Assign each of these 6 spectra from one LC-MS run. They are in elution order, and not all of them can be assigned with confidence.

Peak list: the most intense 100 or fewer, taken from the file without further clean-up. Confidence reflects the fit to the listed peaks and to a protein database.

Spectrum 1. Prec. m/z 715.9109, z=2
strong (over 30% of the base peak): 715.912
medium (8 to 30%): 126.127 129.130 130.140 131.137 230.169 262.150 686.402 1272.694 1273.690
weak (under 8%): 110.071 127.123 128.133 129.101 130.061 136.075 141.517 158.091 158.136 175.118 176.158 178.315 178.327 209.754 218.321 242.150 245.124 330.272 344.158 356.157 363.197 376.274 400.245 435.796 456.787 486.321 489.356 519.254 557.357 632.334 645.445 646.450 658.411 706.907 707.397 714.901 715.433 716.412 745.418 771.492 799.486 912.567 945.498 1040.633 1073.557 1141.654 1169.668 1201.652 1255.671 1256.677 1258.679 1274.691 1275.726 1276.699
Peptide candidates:
#1 [TMT6plex]-KQAEILQESR [85%]
#2 K[TMT6plex]QAEILQESR [15%]
Positional isomers that this scan does not fully resolve.
Annotated peaks, assuming the first: 126.127: reporter; 127.123: reporter; 128.133: reporter; 129.130: reporter; 130.140: reporter; 131.137: reporter; 158.091: y1-NH3+; 175.118: y1+; 230.169: tag ion; 242.150: internal-LQ; 245.124: y2-NH3+; 262.150: y2+; 330.272: a1+; 400.245: b5++; 456.787: b6++; 486.321: b2+; 519.254: y4+; 557.357: b3+; 632.334: y5+; 686.402: b4+; 706.907: parent-H2O++; 707.397: parent-NH3++; 715.912: parent++; 716.412: parent++ M+1; 745.418: y6+; 771.492: a5+; 799.486: b5+; 912.567: b6+; 945.498: y8+; 1040.633: b7+; 1073.557: y9+; 1169.668: b8+

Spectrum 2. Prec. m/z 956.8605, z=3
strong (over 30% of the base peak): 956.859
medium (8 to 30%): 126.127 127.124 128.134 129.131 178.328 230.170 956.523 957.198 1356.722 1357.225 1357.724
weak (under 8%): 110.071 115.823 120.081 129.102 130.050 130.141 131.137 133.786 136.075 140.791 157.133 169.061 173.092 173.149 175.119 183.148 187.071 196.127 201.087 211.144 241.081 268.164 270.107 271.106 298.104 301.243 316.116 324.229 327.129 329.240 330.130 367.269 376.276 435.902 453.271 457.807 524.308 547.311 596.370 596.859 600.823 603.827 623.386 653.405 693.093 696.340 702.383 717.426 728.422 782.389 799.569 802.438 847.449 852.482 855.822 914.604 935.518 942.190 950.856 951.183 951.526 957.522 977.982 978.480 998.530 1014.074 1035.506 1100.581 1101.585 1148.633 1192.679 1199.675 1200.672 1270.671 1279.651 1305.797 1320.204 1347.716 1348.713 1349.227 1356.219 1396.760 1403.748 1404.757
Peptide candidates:
#1 [TMT6plex]-VIK[TMT6plex]DFMIQGGDFTRGD[Dehydrated]GTGGK[TMT6plex] [45%]
#2 [TMT6plex]-VIK[TMT6plex]DFMIQGGDFTRGDGT[Dehydrated]GGK[TMT6plex] [25%]
#3 [TMT6plex]-VIK[TMT6plex]DFMIQGGDFT[Dehydrated]RGDGTGGK[TMT6plex] [10%]
Positional isomers that this scan does not fully resolve.
Annotated peaks, assuming the first: 120.081: imm F; 126.127: reporter; 127.124: reporter; 128.134: reporter; 129.131: reporter; 130.141: reporter; 131.137: reporter; 230.170: tag ion; 301.243: a1+; 329.240: b1+; 376.276: y1+; 457.807: b4++; 596.859: b6++; 603.827: y10++; 653.405: b7++; 717.426: b8++; 782.389: y14++; 799.569: b3+; 802.438: y7+; 847.449: y20+++; 914.604: b4+; 950.856: parent-H2O+++; 951.183: parent-H2O+++ M+1; 951.526: parent-H2O+++ M+2; 956.859: parent+++; 957.198: parent+++ M+1; 977.982: y17++; 978.480: y17++ M+1; 1035.506: y18++; 1270.671: y20++; 1305.797: b7+

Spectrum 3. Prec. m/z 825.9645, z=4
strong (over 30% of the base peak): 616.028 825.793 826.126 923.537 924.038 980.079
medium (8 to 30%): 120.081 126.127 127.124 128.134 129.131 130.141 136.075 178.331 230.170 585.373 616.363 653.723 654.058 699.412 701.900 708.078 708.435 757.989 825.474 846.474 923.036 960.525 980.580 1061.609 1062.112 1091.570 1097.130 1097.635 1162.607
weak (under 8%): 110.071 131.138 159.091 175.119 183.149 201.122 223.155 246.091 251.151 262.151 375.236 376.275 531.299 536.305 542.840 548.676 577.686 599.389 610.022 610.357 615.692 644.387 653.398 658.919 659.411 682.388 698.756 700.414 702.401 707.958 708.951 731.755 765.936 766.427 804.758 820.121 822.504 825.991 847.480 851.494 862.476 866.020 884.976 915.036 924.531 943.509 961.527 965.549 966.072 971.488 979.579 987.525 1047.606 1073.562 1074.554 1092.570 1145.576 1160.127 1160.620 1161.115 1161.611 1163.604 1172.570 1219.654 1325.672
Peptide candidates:
#1 [TMT6plex]-K[TMT6plex]K[TMT6plex]GWEVVESDLYAM[Oxidation]NFNPIISR at M+1 [90%]
Annotated peaks: 120.081: imm F; 126.127: reporter; 127.124: reporter; 128.134: reporter; 129.131: reporter; 130.141: reporter; 131.138: reporter; 136.075: imm Y; 159.091: imm W; 175.119: y1+; 201.122: internal-IS; 230.170: tag ion; 262.151: y2+; 375.236: y3+; 548.676: b8+++; 577.686: b9+++; 585.373: y5+; 616.028: b10+++; 616.363: b10+++ M+1; 653.723: b11+++; 654.058: b11+++ M+1; 658.919: b5++; 682.388: y6-NH3+; 699.412: y6+; 700.414: y6+ M+1; 708.078: b12+++; 731.755: b13+++; 757.989: b7++; 822.504: b8++; 866.020: b9++; 923.537: b10++; 924.038: b10++ M+1; 943.509: y8-NH3+; 960.525: y8+; 961.527: y8+ M+1; 980.079: b11++; 980.580: b11++ M+1; 1061.609: b12++; 1062.112: b12++ M+1; 1097.130: b13++; 1097.635: b13++ M+1

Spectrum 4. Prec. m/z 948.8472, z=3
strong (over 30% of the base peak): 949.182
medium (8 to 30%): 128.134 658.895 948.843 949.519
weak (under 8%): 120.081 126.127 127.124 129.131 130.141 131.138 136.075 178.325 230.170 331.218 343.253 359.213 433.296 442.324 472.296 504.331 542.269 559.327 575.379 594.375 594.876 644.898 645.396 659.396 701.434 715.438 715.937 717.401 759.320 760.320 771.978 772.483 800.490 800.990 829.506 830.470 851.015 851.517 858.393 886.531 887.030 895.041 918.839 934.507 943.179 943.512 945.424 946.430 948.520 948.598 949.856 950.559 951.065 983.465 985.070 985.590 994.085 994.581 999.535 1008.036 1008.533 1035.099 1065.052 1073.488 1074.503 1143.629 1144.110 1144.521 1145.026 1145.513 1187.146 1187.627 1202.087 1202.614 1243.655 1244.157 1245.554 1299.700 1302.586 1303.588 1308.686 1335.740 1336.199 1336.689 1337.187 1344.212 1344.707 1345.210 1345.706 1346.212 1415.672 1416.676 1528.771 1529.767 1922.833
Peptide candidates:
#1 [TMT6plex]-ELSGTIK[TMT6plex]EILGTAQSVGC[Carbamidomethyl]NVD[Dehydrated]GR [85%]
Annotated peaks: 126.127: reporter; 127.124: reporter; 128.134: reporter; 129.131: reporter; 130.141: reporter; 131.138: reporter; 230.170: tag ion; 331.218: a1+; 359.213: b1+; 472.296: b2+; 542.269: y5+; 559.327: b3+; 594.375: b7++; 594.876: b7++ M+1; 658.895: b8++; 659.396: b8++ M+1; 715.438: b9++; 715.937: b9++ M+1; 717.401: b5+; 759.320: y7+; 760.320: y7+ M+1; 771.978: b10++; 772.483: b10++ M+1; 800.490: b11++; 800.990: b11++ M+1; 830.470: b6+; 851.015: b12++; 851.517: b12++ M+1; 858.393: y8+; 886.531: b13++; 887.030: b13++ M+1; 943.179: parent-NH3+++; 943.512: parent-NH3+++ M+1; 945.424: y9+; 946.430: y9+ M+1; 948.843: parent+++; 950.559: b14++; 951.065: b14++ M+1; 985.070: b15-H2O++; 994.085: b15++; 994.581: b15++ M+1; 1008.036: y17++; 1008.533: y17++ M+1; 1035.099: b16-NH3++; 1073.488: y10+; 1144.521: y11+; 1243.655: y22++; 1244.157: y22++ M+1; 1245.554: y12+; 1302.586: y13+; 1303.588: y13+ M+1; 1415.672: y14+; 1416.676: y14+ M+1; 1528.771: y15+; 1529.767: y15+ M+1

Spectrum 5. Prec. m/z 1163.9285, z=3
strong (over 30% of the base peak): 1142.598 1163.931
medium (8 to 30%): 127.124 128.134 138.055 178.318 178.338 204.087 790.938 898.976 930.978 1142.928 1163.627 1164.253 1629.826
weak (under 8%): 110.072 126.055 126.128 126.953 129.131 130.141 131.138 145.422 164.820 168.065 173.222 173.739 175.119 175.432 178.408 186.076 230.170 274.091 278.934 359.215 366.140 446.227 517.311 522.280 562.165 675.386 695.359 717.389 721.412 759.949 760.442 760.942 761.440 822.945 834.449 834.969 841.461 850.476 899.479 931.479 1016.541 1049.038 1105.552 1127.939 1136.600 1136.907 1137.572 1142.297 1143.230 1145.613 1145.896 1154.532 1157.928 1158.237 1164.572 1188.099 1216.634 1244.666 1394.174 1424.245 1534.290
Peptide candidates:
#1 [TMT6plex]-EYGM[Oxidation]IYLGK[TMT6plex]DTN[Deamidated]GENIAESLVAEGLATR [90%]
Annotated peaks: 126.128: reporter; 127.124: reporter; 128.134: reporter; 129.131: reporter; 130.141: reporter; 131.138: reporter; 175.119: y1+; 230.170: tag ion; 359.215: b1+; 517.311: y5+; 522.280: b2+; 717.389: y7+; 822.945: b10++; 930.978: b12++; 931.479: b12++ M+1; 1137.572: b16++; 1142.598: parent-CH4SO+++; 1142.928: parent-CH4SO+++ M+1; 1145.613: y11+; 1157.928: parent-H2O+++; 1158.237: parent-NH3+++; 1163.931: parent+++; 1188.099: y21++; 1216.634: y12+; 1244.666: y22++; 1629.826: y16+

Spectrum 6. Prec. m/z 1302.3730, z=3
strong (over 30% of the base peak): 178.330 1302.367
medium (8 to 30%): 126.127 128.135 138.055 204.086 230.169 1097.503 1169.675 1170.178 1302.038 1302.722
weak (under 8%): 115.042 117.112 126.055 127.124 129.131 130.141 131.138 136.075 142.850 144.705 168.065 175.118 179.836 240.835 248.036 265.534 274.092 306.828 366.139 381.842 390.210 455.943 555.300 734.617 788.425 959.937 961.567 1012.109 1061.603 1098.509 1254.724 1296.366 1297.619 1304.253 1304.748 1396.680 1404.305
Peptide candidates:
#1 [TMT6plex]-MK[TMT6plex]EIAEAYLGK[TMT6plex]TVTN[Deamidated]AVVTVPAYFNDSQR at M+1 [90%]
Annotated peaks: 126.127: reporter; 127.124: reporter; 128.135: reporter; 129.131: reporter; 130.141: reporter; 131.138: reporter; 136.075: imm Y; 175.118: y1+; 230.169: tag ion; 390.210: y3+; 961.567: b11++; 1012.109: b12++; 1097.503: y9+; 1098.509: y9+ M+1; 1169.675: b15++; 1170.178: b15++ M+1; 1254.724: b17++; 1296.366: parent-NH3+++; 1297.619: y11+; 1302.038: parent+++; 1302.367: parent+++ M+1; 1304.253: b18++; 1304.748: b18++ M+1; 1396.680: y12+; 1404.305: b20++

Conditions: The sample was obtained from Homo sapiens. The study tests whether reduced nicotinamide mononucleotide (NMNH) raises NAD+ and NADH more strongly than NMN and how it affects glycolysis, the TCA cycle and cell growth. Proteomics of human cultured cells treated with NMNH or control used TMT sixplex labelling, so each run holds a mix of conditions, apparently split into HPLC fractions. Experimental condition: material: cultured cells. Enzyme: trypsin. How were the spectra acquired? On Orbitrap Fusion Lumos, using HCD.